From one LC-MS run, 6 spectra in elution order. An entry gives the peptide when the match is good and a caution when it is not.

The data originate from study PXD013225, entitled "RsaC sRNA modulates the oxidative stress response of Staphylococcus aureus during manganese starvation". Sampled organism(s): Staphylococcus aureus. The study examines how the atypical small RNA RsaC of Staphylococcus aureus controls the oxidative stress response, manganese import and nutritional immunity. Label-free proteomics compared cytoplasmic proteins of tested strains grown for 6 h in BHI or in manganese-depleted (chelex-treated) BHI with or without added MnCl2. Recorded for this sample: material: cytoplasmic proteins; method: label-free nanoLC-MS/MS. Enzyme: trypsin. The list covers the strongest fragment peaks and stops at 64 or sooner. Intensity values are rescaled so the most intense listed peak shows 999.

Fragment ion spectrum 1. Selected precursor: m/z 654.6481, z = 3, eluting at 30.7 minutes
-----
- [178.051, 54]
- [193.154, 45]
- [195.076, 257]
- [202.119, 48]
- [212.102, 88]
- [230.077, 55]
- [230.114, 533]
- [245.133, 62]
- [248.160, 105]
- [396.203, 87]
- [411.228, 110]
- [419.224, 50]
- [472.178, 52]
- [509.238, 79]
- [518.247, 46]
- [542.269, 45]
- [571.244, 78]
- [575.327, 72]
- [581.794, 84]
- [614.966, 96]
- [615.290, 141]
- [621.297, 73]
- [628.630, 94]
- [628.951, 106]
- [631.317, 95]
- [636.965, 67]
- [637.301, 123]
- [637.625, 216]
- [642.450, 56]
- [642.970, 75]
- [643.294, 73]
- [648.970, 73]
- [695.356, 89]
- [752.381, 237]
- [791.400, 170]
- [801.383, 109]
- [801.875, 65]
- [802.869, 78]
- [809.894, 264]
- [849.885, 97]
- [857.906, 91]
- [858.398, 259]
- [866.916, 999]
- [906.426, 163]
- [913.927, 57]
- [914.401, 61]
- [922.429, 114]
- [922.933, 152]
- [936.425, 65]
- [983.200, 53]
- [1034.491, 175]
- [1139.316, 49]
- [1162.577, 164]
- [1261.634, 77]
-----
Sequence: TQNDNQVKQDSERQGSK
Estimated confidence: 99%
Monoisotopic mass: 1960.9199 Da | Error: +1.3 ppm | Precursor neutral mass: 1960.922 Da | Order taken from the database: T1-Q2, S11-E12, Q14-K17
Labelled peaks:
-----
- [178.051, 54] = unassigned
- [193.154, 45] = unassigned
- [195.076, 257] = unassigned
- [202.119, 48] = a2
- [212.102, 88] = b2-H2O
- [230.077, 55] = int(ND)
- [230.114, 533] = b2
- [245.133, 62] = unassigned
- [248.160, 105] = unassigned
- [396.203, 87] = y7^2
- [411.228, 110] = unassigned
- [419.224, 50] = y4
- [472.178, 52] = int(QNDN)
- [509.238, 79] = y9-NH3^2
- [518.247, 46] = unassigned
- [542.269, 45] = unassigned
- [571.244, 78] = unassigned
- [575.327, 72] = y5
- [581.794, 84] = y10^2
- [614.966, 96] = unassigned
- [615.290, 141] = unassigned
- [621.297, 73] = unassigned
- [628.630, 94] = unassigned
- [628.951, 106] = unassigned
- [631.317, 95] = y11^2
- [636.965, 67] = unassigned
- [637.301, 123] = unassigned
- [637.625, 216] = unassigned
- [642.450, 56] = unassigned
- [642.970, 75] = unassigned
- [643.294, 73] = unassigned
- [648.970, 73] = parent-NH3^3
- [695.356, 89] = y12^2
- [752.381, 237] = y13^2
- [791.400, 170] = y7
- [801.383, 109] = y14-NH3^2
- [801.875, 65] = unassigned
- [802.869, 78] = unassigned
- [809.894, 264] = y14^2
- [849.885, 97] = unassigned
- [857.906, 91] = y15-H2O^2
- [858.398, 259] = y15-NH3^2
- [866.916, 999] = y15^2
- [906.426, 163] = y8
- [913.927, 57] = unassigned
- [914.401, 61] = unassigned
- [922.429, 114] = y16-NH3^2
- [922.933, 152] = y16-NH3^2+i
- [936.425, 65] = unassigned
- [983.200, 53] = unassigned
- [1034.491, 175] = y9
- [1139.316, 49] = unassigned
- [1162.577, 164] = y10
- [1261.634, 77] = y11
-----

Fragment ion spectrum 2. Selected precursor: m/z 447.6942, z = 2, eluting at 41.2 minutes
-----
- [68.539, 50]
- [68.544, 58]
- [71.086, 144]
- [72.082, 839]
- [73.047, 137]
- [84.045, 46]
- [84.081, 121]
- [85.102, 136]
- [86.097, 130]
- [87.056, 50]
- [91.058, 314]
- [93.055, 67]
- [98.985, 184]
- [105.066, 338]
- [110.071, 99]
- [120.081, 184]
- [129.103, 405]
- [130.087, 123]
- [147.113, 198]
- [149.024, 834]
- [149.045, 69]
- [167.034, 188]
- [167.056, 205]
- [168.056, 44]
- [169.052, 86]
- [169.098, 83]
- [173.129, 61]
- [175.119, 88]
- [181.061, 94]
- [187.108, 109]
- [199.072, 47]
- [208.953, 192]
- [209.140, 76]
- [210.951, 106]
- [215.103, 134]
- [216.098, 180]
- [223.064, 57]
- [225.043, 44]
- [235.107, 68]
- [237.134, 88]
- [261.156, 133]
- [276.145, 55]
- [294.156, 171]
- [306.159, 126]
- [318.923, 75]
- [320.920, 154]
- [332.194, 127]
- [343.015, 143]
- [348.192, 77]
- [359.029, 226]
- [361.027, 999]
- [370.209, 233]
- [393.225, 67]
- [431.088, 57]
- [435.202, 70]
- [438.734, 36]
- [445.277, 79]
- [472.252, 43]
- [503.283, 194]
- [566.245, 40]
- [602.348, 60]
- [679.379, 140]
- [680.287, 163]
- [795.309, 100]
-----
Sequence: VDNMEMR
Estimated confidence: 99%
Monoisotopic mass: 893.3735 Da | Error: +0.4 ppm | Precursor neutral mass: 893.374 Da | Order taken from the database: none
Labelled peaks:
-----
- [68.539, 50] = unassigned
- [68.544, 58] = unassigned
- [71.086, 144] = unassigned
- [72.082, 839] = Imm-V
- [73.047, 137] = unassigned
- [84.045, 46] = Imm-E-H2O
- [84.081, 121] = unassigned
- [85.102, 136] = unassigned
- [86.097, 130] = unassigned
- [87.056, 50] = Imm-N
- [91.058, 314] = unassigned
- [93.055, 67] = unassigned
- [98.985, 184] = unassigned
- [105.066, 338] = unassigned
- [110.071, 99] = unassigned
- [120.081, 184] = unassigned
- [129.103, 405] = unassigned
- [130.087, 123] = unassigned
- [147.113, 198] = unassigned
- [149.024, 834] = unassigned
- [149.045, 69] = unassigned
- [167.034, 188] = unassigned
- [167.056, 205] = unassigned
- [168.056, 44] = unassigned
- [169.052, 86] = unassigned
- [169.098, 83] = unassigned
- [173.129, 61] = unassigned
- [175.119, 88] = y1
- [181.061, 94] = unassigned
- [187.108, 109] = a2
- [199.072, 47] = unassigned
- [208.953, 192] = unassigned
- [209.140, 76] = unassigned
- [210.951, 106] = unassigned
- [215.103, 134] = b2
- [216.098, 180] = unassigned
- [223.064, 57] = unassigned
- [225.043, 44] = unassigned
- [235.107, 68] = unassigned
- [237.134, 88] = unassigned
- [261.156, 133] = unassigned
- [276.145, 55] = unassigned
- [294.156, 171] = unassigned
- [306.159, 126] = y2
- [318.923, 75] = unassigned
- [320.920, 154] = unassigned
- [332.194, 127] = unassigned
- [343.015, 143] = unassigned
- [348.192, 77] = unassigned
- [359.029, 226] = unassigned
- [361.027, 999] = unassigned
- [370.209, 233] = unassigned
- [393.225, 67] = unassigned
- [431.088, 57] = unassigned
- [435.202, 70] = y3
- [438.734, 36] = unassigned
- [445.277, 79] = unassigned
- [472.252, 43] = unassigned
- [503.283, 194] = unassigned
- [566.245, 40] = y4
- [602.348, 60] = unassigned
- [679.379, 140] = unassigned
- [680.287, 163] = y5
- [795.309, 100] = y6
-----
Probable co-eluting peptide: GVHVPSTAK, 2+, precursor 448.25. Ions: y1 147.113, b3 294.156, b4 393.225, y5 503.283, y6 602.348

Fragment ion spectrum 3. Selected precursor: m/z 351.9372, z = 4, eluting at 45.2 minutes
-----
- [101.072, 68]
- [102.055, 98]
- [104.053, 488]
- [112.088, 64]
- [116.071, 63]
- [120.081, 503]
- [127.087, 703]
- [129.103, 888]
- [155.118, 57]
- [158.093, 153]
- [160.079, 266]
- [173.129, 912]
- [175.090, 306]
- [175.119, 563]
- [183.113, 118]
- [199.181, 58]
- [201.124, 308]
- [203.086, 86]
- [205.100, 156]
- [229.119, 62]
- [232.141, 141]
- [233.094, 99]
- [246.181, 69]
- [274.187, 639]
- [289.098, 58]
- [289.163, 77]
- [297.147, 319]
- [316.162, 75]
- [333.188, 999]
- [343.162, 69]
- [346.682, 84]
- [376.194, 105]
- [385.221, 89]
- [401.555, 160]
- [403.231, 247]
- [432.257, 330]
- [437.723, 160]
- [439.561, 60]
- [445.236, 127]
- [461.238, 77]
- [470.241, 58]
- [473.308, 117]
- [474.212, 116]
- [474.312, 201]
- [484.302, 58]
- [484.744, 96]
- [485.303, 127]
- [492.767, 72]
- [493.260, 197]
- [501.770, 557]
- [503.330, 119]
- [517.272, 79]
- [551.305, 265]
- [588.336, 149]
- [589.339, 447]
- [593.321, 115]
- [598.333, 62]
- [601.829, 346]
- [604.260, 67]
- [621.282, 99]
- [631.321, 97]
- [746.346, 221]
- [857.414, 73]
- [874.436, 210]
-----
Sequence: AMTVKKDNNEVR
Estimated confidence: 99%
Monoisotopic mass: 1403.7191 Da | Error: +0.4 ppm | Precursor neutral mass: 1403.720 Da | Order taken from the database: none
Labelled peaks:
-----
- [101.072, 68] = unassigned
- [102.055, 98] = Imm-E
- [104.053, 488] = Imm-M
- [112.088, 64] = Imm-R-NH3
- [116.071, 63] = unassigned
- [120.081, 503] = unassigned
- [127.087, 703] = unassigned
- [129.103, 888] = unassigned
- [155.118, 57] = unassigned
- [158.093, 153] = y1-NH3
- [160.079, 266] = unassigned
- [173.129, 912] = unassigned
- [175.090, 306] = a2
- [175.119, 563] = y1
- [183.113, 118] = unassigned
- [199.181, 58] = unassigned
- [201.124, 308] = unassigned
- [203.086, 86] = b2
- [205.100, 156] = unassigned
- [229.119, 62] = unassigned
- [232.141, 141] = unassigned
- [233.094, 99] = unassigned
- [246.181, 69] = unassigned
- [274.187, 639] = y2
- [289.098, 58] = unassigned
- [289.163, 77] = unassigned
- [297.147, 319] = unassigned
- [316.162, 75] = y5^2
- [333.188, 999] = unassigned
- [343.162, 69] = int(NEV)
- [346.682, 84] = unassigned
- [376.194, 105] = unassigned
- [385.221, 89] = y3-H2O
- [401.555, 160] = y10^3
- [403.231, 247] = y3
- [432.257, 330] = unassigned
- [437.723, 160] = y7^2
- [439.561, 60] = unassigned
- [445.236, 127] = y11^3
- [461.238, 77] = unassigned
- [470.241, 58] = unassigned
- [473.308, 117] = unassigned
- [474.212, 116] = unassigned
- [474.312, 201] = unassigned
- [484.302, 58] = unassigned
- [484.744, 96] = unassigned
- [485.303, 127] = unassigned
- [492.767, 72] = y8-H2O^2
- [493.260, 197] = y8-NH3^2
- [501.770, 557] = y8^2
- [503.330, 119] = unassigned
- [517.272, 79] = y4
- [551.305, 265] = y9^2
- [588.336, 149] = unassigned
- [589.339, 447] = unassigned
- [593.321, 115] = y10-NH3^2
- [598.333, 62] = unassigned
- [601.829, 346] = y10^2
- [604.260, 67] = unassigned
- [621.282, 99] = unassigned
- [631.321, 97] = y5
- [746.346, 221] = y6
- [857.414, 73] = y7-NH3
- [874.436, 210] = y7
-----

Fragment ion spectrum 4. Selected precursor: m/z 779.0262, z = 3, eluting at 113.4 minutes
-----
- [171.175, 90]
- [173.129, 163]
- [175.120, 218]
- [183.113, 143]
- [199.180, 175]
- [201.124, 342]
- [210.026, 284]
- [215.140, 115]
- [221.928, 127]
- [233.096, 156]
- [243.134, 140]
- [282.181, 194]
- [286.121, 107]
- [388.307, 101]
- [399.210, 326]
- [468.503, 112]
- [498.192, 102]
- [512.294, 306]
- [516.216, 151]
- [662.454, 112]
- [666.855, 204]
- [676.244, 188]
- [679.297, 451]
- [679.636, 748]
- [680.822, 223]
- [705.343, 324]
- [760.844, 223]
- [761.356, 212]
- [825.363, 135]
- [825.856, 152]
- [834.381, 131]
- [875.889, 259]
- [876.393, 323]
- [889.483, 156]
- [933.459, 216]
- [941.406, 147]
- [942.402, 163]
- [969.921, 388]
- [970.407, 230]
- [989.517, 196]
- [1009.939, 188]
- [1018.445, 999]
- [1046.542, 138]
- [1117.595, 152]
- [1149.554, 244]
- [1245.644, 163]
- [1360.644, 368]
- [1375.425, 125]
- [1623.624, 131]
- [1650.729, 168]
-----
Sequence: ISVPGMTEC(+57.02)PNC(+57.02)GEYKLSHR
Estimated confidence: 99%
Monoisotopic mass: 2334.0555 Da | Error: +0.5 ppm | Precursor neutral mass: 2334.057 Da | Order taken from the database: I1-S2, P10-N11, G13-K16, S18-H19
Labelled peaks:
-----
- [171.175, 90] = unassigned
- [173.129, 163] = a2
- [175.120, 218] = y1
- [183.113, 143] = b2-H2O
- [199.180, 175] = unassigned
- [201.124, 342] = b2
- [210.026, 284] = unassigned
- [215.140, 115] = unassigned
- [221.928, 127] = unassigned
- [233.096, 156] = int(MT)
- [243.134, 140] = unassigned
- [282.181, 194] = b3-H2O
- [286.121, 107] = int(PGM)
- [388.307, 101] = unassigned
- [399.210, 326] = y3
- [468.503, 112] = unassigned
- [498.192, 102] = unassigned
- [512.294, 306] = y4
- [516.216, 151] = int(PGMTE)
- [662.454, 112] = unassigned
- [666.855, 204] = unassigned
- [676.244, 188] = int(PGMTEC(+57.02))
- [679.297, 451] = y17^3
- [679.636, 748] = y17^3+i
- [680.822, 223] = y11^2
- [705.343, 324] = unassigned
- [760.844, 223] = y12^2
- [761.356, 212] = unassigned
- [825.363, 135] = y13^2
- [825.856, 152] = unassigned
- [834.381, 131] = unassigned
- [875.889, 259] = y14^2
- [876.393, 323] = y14^2+i
- [889.483, 156] = unassigned
- [933.459, 216] = unassigned
- [941.406, 147] = y15^2
- [942.402, 163] = unassigned
- [969.921, 388] = y16^2
- [970.407, 230] = unassigned
- [989.517, 196] = y8
- [1009.939, 188] = y17-NH3^2
- [1018.445, 999] = y17^2
- [1046.542, 138] = unassigned
- [1117.595, 152] = unassigned
- [1149.554, 244] = y9
- [1245.644, 163] = unassigned
- [1360.644, 368] = y11
- [1375.425, 125] = unassigned
- [1623.624, 131] = unassigned
- [1650.729, 168] = unassigned
-----

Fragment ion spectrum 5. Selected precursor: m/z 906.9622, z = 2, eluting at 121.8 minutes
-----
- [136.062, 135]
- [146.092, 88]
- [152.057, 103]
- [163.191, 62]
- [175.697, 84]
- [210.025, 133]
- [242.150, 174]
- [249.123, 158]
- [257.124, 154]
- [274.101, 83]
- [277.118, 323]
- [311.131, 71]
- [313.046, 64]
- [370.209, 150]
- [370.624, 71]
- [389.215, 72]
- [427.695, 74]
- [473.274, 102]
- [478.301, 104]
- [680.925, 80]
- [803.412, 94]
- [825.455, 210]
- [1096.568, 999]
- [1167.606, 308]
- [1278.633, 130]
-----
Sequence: EFIQQAPSSPSYALFK
Estimated confidence: 45%
Alternatives: EFIQQAPSSPSYAIFK (confidence 45%)
The I/L forms fit the peaks equally well.
Precursor neutral mass: 1811.910 Da
Labelled peaks (top candidate):
-----
- [136.062, 135] = unassigned
- [146.092, 88] = unassigned
- [152.057, 103] = unassigned
- [163.191, 62] = unassigned
- [175.697, 84] = unassigned
- [210.025, 133] = unassigned
- [242.150, 174] = int(IQ)
- [249.123, 158] = a2
- [257.124, 154] = int(QQ)
- [274.101, 83] = unassigned
- [277.118, 323] = b2
- [311.131, 71] = unassigned
- [313.046, 64] = unassigned
- [370.209, 150] = int(IQQ)
- [370.624, 71] = unassigned
- [389.215, 72] = unassigned
- [427.695, 74] = unassigned
- [473.274, 102] = unassigned
- [478.301, 104] = y4
- [680.925, 80] = unassigned
- [803.412, 94] = unassigned
- [825.455, 210] = y7
- [1096.568, 999] = y10
- [1167.606, 308] = y11
- [1278.633, 130] = y12-NH3
-----

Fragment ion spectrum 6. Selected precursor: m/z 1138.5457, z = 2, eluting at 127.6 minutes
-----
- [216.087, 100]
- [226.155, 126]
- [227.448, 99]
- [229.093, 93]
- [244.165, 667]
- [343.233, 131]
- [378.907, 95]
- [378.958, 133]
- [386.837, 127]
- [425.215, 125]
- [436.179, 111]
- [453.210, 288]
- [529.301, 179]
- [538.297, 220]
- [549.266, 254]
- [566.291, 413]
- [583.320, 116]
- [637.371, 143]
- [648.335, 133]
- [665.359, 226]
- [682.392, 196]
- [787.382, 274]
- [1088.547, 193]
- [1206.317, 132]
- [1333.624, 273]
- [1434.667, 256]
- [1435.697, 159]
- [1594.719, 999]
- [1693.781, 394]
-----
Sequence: LGANNLVC(+57.02)TMNSTIEEGEVPK
Estimated confidence: 90%
Monoisotopic mass: 2275.0824 Da | Error: -2.5 ppm | Precursor neutral mass: 2275.077 Da | Order taken from the database: L1-L6, M10-N11, S12-I14, G17-E18, P20-K21
Labelled peaks:
-----
- [216.087, 100] = unassigned
- [226.155, 126] = y2-H2O
- [227.448, 99] = unassigned
- [229.093, 93] = int(NN)
- [244.165, 667] = y2
- [343.233, 131] = y3
- [378.907, 95] = unassigned
- [378.958, 133] = unassigned
- [386.837, 127] = unassigned
- [425.215, 125] = unassigned
- [436.179, 111] = unassigned
- [453.210, 288] = b5-NH3
- [529.301, 179] = y5
- [538.297, 220] = unassigned
- [549.266, 254] = unassigned
- [566.291, 413] = b6-NH3
- [583.320, 116] = b6
- [637.371, 143] = unassigned
- [648.335, 133] = unassigned
- [665.359, 226] = b7-NH3
- [682.392, 196] = b7
- [787.382, 274] = y7
- [1088.547, 193] = y10
- [1206.317, 132] = unassigned
- [1333.624, 273] = y12
- [1434.667, 256] = y13
- [1435.697, 159] = unassigned
- [1594.719, 999] = y14
- [1693.781, 394] = y15
-----